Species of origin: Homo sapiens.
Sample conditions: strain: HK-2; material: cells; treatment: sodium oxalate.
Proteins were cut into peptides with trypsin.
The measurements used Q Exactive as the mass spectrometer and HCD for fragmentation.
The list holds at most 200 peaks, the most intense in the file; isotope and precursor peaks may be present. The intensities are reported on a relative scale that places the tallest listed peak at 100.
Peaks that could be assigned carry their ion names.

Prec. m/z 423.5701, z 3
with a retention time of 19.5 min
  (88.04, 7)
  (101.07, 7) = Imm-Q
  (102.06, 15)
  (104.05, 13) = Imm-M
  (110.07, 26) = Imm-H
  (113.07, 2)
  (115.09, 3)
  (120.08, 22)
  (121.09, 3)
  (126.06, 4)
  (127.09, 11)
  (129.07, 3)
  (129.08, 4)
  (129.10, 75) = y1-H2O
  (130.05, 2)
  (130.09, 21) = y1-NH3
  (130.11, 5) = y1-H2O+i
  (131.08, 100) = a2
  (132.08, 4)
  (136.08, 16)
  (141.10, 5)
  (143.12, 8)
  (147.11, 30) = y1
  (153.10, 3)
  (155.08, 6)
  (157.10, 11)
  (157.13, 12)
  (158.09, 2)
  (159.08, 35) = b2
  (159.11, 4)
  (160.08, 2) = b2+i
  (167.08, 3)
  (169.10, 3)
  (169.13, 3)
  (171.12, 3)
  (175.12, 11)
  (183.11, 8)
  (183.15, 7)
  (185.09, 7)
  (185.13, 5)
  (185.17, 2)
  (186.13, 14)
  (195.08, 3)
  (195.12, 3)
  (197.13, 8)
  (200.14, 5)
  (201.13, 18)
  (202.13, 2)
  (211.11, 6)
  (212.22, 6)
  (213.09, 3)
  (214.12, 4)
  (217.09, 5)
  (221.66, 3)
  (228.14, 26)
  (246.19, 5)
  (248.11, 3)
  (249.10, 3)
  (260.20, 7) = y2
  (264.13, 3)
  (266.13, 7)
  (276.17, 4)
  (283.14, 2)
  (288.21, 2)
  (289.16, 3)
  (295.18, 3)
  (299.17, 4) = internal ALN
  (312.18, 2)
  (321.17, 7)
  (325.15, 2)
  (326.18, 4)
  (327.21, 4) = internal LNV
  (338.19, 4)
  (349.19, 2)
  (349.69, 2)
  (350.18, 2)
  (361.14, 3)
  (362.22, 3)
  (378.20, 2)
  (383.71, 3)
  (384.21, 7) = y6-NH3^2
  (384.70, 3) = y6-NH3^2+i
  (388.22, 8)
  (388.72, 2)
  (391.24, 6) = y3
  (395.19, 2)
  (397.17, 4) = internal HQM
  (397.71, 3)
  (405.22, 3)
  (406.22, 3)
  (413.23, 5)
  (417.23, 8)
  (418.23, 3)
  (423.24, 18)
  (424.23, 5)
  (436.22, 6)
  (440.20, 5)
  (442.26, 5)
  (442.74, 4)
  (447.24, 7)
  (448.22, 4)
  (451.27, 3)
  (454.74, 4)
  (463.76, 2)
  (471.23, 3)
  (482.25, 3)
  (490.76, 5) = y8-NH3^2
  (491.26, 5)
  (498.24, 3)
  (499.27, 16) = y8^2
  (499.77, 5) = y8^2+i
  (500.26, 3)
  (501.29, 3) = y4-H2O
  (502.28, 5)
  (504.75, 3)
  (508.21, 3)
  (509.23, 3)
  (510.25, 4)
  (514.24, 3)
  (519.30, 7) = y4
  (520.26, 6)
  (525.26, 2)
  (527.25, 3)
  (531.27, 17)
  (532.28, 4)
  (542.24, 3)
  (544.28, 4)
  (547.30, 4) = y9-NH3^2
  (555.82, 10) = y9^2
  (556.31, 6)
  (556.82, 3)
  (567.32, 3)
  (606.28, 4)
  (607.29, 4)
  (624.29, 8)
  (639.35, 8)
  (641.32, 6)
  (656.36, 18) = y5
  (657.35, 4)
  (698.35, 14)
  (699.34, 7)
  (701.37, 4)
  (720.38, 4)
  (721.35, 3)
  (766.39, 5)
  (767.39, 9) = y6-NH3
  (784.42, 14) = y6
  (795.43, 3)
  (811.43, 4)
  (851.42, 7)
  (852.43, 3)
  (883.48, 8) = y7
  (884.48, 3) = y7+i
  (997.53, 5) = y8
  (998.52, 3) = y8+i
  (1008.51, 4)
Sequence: SALNVQHQMLK
Match probability: 99%
PTMs: none
Monoisotopic mass: 1267.6707 Da
Precursor mass error: +14.0 ppm
Bond coverage: 9 of 10
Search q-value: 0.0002
From protein: Golgi integral membrane protein 4 (GOLIM4, O00461)
Location: 112-122
Neutral mass: 1267.688 Da
Order taken from the database: S1-A2